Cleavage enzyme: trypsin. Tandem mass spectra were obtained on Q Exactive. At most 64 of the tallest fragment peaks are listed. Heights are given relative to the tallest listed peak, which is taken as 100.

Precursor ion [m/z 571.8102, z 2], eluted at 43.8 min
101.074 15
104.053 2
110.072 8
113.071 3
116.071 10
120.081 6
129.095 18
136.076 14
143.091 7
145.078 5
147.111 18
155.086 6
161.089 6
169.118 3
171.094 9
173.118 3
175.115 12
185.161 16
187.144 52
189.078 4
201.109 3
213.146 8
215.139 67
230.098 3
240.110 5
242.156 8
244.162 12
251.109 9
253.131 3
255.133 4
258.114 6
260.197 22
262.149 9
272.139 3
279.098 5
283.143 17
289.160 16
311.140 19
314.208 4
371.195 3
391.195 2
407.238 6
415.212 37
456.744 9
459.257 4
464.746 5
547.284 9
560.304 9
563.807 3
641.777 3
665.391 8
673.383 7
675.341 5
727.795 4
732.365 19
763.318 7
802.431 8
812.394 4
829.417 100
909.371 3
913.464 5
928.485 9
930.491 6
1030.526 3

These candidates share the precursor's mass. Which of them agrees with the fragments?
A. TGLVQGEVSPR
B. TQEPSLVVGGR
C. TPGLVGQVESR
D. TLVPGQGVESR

D
b and y ions matched: 0 for A, 1 for B, 3 for C and 11 for D.

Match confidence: very strong, 99%
Peak identities:
m/z 187.144: a2
m/z 215.139: b2
m/z 262.149: y2
m/z 314.208: b3
m/z 391.195: y3
m/z 415.212: y8++
m/z 464.746: y9++
m/z 547.284: y5
m/z 675.341: y6
m/z 732.365: y7
m/z 812.394: y8-NH3
m/z 829.417: y8
m/z 928.485: y9